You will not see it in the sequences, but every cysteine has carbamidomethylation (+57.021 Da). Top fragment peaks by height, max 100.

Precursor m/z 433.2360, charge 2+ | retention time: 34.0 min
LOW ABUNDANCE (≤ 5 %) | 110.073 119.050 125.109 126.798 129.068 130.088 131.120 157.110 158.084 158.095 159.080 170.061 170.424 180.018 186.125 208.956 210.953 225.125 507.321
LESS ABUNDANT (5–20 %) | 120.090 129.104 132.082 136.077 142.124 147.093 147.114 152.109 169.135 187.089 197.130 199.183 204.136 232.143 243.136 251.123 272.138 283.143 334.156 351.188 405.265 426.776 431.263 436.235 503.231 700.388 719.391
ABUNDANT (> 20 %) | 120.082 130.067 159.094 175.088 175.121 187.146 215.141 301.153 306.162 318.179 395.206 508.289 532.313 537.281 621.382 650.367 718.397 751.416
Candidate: FWTINGK
Match confidence: 99%
Close rivals: none
Mods: none
Chemical formula: C42H60N10O10
Theoretical neutral mass: 864.4494 Da
Backbone bonds with an ion: 6 of 6
Precursor neutral mass: 864.457 Da
Ions assigned:
147.11 → y1
204.14 → y2
318.18 → y3
431.26 → y4
532.31 → y5
718.40 → y6
334.16 → b2
129.10 → y1-H2O
130.09 → y1-NH3
186.13 → y2-H2O
301.15 → y3-NH3
700.39 → y6-H2O
351.19 → y6-NH3(2+)
306.16 → a2
120.08 → immonium F
159.09 → immonium W

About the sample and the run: Material from Homo sapiens was analysed. Precursors were fragmented using HCD.